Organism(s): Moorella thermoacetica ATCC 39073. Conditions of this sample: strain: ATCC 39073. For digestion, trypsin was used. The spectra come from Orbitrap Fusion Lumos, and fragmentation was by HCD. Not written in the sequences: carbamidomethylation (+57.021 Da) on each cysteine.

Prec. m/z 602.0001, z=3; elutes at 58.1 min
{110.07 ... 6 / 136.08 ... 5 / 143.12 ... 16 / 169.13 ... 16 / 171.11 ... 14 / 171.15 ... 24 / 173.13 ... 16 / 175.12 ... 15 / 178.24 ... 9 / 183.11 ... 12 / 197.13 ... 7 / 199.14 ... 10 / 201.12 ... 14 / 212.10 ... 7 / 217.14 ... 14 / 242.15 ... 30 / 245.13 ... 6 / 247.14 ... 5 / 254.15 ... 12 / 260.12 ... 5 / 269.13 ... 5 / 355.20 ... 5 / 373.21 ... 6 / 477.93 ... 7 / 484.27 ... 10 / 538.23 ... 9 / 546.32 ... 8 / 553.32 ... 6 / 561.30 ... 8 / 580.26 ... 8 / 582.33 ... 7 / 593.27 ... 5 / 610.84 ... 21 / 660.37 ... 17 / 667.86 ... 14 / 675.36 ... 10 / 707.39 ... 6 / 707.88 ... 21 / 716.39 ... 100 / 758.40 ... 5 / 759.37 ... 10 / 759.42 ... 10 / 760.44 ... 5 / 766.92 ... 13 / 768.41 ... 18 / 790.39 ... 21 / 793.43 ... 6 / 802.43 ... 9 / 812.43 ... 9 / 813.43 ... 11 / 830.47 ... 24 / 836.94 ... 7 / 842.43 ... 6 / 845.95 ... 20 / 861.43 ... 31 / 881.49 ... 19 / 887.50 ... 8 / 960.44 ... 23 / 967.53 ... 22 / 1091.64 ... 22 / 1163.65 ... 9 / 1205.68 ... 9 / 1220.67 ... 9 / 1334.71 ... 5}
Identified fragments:
110.07  Imm-H
169.13  int. PV-CO
173.13  a2
175.12  y1
183.11  b2-H2O
197.13  int. PV
201.12  b2
212.10  int. PN
254.15  b3-H2O
260.12  int. SAT
269.13  int. PNG
355.20  b4-H2O
373.21  b4
484.27  y8²⁺
582.33  y10²⁺
610.84  y11²⁺
667.86  y12²⁺
707.39  y13-H2O²⁺
707.88  y13-NH3²⁺
716.39  y13²⁺
758.40  y14-NH3²⁺
766.92  y14²⁺
793.43  y15-H2O²⁺
802.43  y15²⁺
830.47  y7
836.94  y16-H2O²⁺
845.95  y16²⁺
967.53  y8
1163.65  y10
1220.67  y11
1334.71  y12
ID: ISATPNGPVHLDVNLTR (highly likely, 90%)
Modifications: none
Theoretical neutral mass: 1802.9639 Da
Precursor error: +8.1 ppm
Share of listed intensity explained: 51%
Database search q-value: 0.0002
Measured neutral mass: 1802.978 Da
Specificity: one end was not made by the enzyme
Order not shown by the fragments: P8-V9, L11-T16